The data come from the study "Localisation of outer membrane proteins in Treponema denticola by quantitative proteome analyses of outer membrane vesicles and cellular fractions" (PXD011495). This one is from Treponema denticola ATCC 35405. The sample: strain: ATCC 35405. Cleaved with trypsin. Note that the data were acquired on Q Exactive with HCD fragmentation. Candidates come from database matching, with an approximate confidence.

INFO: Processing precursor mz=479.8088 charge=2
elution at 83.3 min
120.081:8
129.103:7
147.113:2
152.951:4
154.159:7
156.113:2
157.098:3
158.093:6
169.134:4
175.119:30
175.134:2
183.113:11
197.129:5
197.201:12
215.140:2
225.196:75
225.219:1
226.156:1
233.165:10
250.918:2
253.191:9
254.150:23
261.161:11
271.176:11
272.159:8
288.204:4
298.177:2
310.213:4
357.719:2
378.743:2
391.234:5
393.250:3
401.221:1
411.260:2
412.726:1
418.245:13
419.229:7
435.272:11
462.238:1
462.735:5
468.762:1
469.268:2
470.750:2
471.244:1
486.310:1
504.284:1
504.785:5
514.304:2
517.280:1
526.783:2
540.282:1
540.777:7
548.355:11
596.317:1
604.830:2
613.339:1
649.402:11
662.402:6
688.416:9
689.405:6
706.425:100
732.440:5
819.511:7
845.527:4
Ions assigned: y1+ +R (175.119), y2+ +L (288.204), y3+ +F (435.272), y4+ +I (548.355), y5+ +T (649.402), y6+ +G (706.425), y7+ +L (819.511), b2+ +(+26)-IL (253.191), b3+ +G (310.213), b4+ +T (411.260), y1-NH3+ (158.093), y2-NH3+ (271.176), y3-NH3+ (418.245), y6-H2O+ (688.416), y6-NH3+ (689.405), b4-H2O+ (393.250), a2+ (225.196), TI-H2O internal (197.129), TI internal (215.140), IF-CO internal (233.165), LGT-H2O internal (254.150), IF internal (261.161), LGT internal (272.159), GTIF internal (419.229), imm F (120.081)
Interpretation: (+26)-ILGTIFLR
Confidence: high, 85%
Other contenders: something else (very low, 15%)
Modified residues: an acetaldehyde adduct on the N-terminus; Error: +2.0 ppm; Share of listed intensity explained: 76%; Bond coverage: 7 of 7; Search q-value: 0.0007; Protein match: DNA-directed RNA polymerase subunit beta (rpoB, Q73JJ7); Location: 195-202; Organism: Treponema denticola; Neutral mass: 957.603 Da